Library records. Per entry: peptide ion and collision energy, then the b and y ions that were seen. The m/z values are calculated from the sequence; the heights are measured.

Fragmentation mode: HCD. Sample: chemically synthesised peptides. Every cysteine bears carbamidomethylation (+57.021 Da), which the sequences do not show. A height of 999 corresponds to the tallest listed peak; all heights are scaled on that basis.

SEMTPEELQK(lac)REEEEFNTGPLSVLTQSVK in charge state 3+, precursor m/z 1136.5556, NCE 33
{147.113, 137} [y1]  {217.082, 999} [b2]
{246.181, 39} [y2]  {333.213, 200} [y3]
{348.122, 307} [b3]  {449.170, 267} [b4]
{461.272, 172} [y4]  {536.324, 110} [y10 2+]
{562.320, 354} [y5]  {675.404, 439} [y6]
{774.472, 185} [y7]  {861.504, 390} [y8]
{974.588, 95} [y9]  {1071.641, 473} [y10]
{1082.050, 76} [y19 2+]  {1128.662, 627} [y11]
{1229.710, 259} [y12]  {1246.137, 47} [y21 2+]
{1343.753, 202} [y13]  {1431.722, 51} [y24 2+]
{1480.248, 563} [y25 2+]  {1490.821, 71} [y14]

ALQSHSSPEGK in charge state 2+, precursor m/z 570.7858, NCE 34
{147.113, 471} [y1]  {204.134, 999} [y2]
{333.177, 146} [y3]  {371.180, 174} [y7 2+]
{414.696, 174} [y8 2+]  {430.230, 621} [y4]
{478.725, 84} [y9 2+]  {517.262, 330} [y5]
{535.267, 35} [y10 2+]  {604.294, 574} [y6]
{741.353, 396} [y7]  {828.385, 794} [y8]
{956.443, 130} [y9]

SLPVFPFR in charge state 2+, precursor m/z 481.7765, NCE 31
{175.119, 639} [y1]  {201.123, 183} [b2]
{283.658, 25} [y4 2+]  {298.176, 15} [b3]
{322.187, 25} [y2]  {381.719, 562} [y6 2+]
{397.245, 28} [b4]  {419.240, 409} [y3]
{438.261, 37} [y7 2+]  {566.309, 999} [y4]
{665.377, 371} [y5]  {762.430, 754} [y6]

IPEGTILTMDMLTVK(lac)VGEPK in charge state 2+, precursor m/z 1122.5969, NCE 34
{147.113, 270} [y1]  {211.144, 255} [b2]
{244.166, 999} [y2]  {340.187, 117} [b3]
{373.208, 74} [y3]  {397.208, 56} [b4]
{430.230, 443} [y4]  {498.256, 430} [b5]
{529.298, 305} [y5]  {611.340, 403} [b6]
{729.414, 420} [y6]  {828.483, 126} [y7]
{929.530, 214} [y8]  {1173.655, 210} [y10]
{1202.580, 117} [b11]  {1288.682, 194} [y11]
{1315.664, 67} [b12]  {1419.722, 236} [y12]
{1520.770, 354} [y13]  {1633.854, 263} [y14]
{1746.938, 78} [y15]

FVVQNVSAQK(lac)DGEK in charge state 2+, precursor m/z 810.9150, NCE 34
{147.113, 135} [y1]  {247.144, 707} [b2]
{276.155, 33} [y2]  {333.177, 231} [y3]
{346.213, 108} [b3]  {448.204, 221} [y4]
{474.271, 56} [b4]  {648.320, 281} [y5]
{687.382, 49} [b6]  {776.378, 139} [y6]
{847.416, 248} [y7]  {934.448, 999} [y8]
{1033.516, 212} [y9]  {1147.559, 494} [y10]
{1275.618, 179} [y11]  {1374.686, 146} [y12]

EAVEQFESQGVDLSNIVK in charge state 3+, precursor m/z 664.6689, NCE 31
{147.113, 564} [y1]  {201.087, 342} [b2]
{246.181, 161} [y2]  {359.265, 58} [y3]
{429.198, 140} [b4]  {444.263, 51} [y8 2+]
{473.308, 202} [y4]  {557.257, 191} [b5]
{560.340, 355} [y5]  {580.320, 64} [y11 2+]
{673.424, 304} [y6]  {704.325, 167} [b6]
{782.404, 75} [y14 2+]  {788.451, 999} [y7]
{833.368, 145} [b7]  {887.520, 86} [y8]
{896.460, 212} [y16 2+]  {944.541, 688} [y9]
{1048.458, 7} [b9]  {1072.600, 74} [y10]
{1105.480, 32} [b10]  {1159.632, 94} [y11]
{1288.674, 11} [y12]  {1633.734, 21} [b15]
{1845.886, 16} [b17]

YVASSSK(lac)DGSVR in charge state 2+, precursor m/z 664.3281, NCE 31
{175.119, 153} [y1]  {263.139, 655} [b2]
{274.187, 17} [y2]  {334.176, 119} [b3]
{361.219, 26} [y3]  {367.196, 23} [y6 2+]
{410.712, 2} [y7 2+]  {418.241, 200} [y4]
{421.208, 37} [b4]  {454.228, 53} [y8 2+]
{497.744, 25} [y9 2+]  {533.262, 162} [y10 2+]
{533.268, 162} [y5]  {582.796, 8} [y11 2+]
{595.272, 2} [b6]  {733.384, 106} [y6]
{795.388, 2} [b7]  {820.416, 173} [y7]
{907.448, 250} [y8]  {994.480, 467} [y9]
{1054.469, 2} [b10]  {1065.517, 999} [y10]
{1164.585, 58} [y11]